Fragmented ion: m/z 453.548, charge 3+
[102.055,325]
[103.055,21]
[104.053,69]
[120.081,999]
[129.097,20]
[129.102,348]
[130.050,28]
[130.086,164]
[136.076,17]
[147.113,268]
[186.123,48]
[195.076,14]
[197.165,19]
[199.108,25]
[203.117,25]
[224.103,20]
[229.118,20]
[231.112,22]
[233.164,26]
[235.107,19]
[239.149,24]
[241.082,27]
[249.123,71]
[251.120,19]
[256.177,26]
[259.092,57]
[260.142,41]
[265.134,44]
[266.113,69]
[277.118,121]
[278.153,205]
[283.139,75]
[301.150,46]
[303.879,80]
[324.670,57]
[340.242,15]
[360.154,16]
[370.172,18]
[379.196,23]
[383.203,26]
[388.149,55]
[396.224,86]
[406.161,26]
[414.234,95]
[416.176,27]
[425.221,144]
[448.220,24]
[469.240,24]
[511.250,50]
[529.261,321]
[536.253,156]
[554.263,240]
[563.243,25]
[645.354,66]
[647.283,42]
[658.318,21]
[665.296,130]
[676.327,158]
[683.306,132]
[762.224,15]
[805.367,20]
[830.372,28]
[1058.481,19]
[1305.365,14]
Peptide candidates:
#1 DGKLDFEEFMK (prob. 99%)
Mods: none
Monoisotopic mass: 1357.6224 Da
Intensity explained: 85%
Bonds covered: 8 of 10
Taxon: Homo sapiens
Measured neutral mass: 1357.622 Da
Ions assigned:
102.06 imm E
104.05 imm M
120.08 imm F
129.10 y(1)-H2O
130.09 y(1)-NH3
147.11 y(1)
186.12 GK internal
199.11 b(4)-NH3 2+
229.12 LD internal
241.08 EE-H2O internal
249.12 FE-CO internal
259.09 EE internal
260.14 y(2)-H2O
265.13 b(5) 2+
277.12 FE internal
278.15 y(2)
283.14 b(3)-H2O
301.15 b(3)
388.15 FEE-H2O internal
396.22 b(4)-H2O
406.16 FEE internal
414.23 b(4)
425.22 y(3)
511.25 b(5)-H2O
529.26 b(5)
536.25 y(4)-H2O
554.26 y(4)
658.32 b(6)-H2O
665.30 y(5)-H2O
676.33 b(6)
683.31 y(5)
805.37 b(7)
830.37 y(6)
1058.48 y(8)

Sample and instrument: The sample was prepared from Homo sapiens. Experimental condition: material: right atrium biopsy; clinical group: mitral valve regurgitation; fraction: 9. The enzyme used for digestion was trypsin. Spectra were acquired by HCD fragmentation; the instrument was Q Exactive.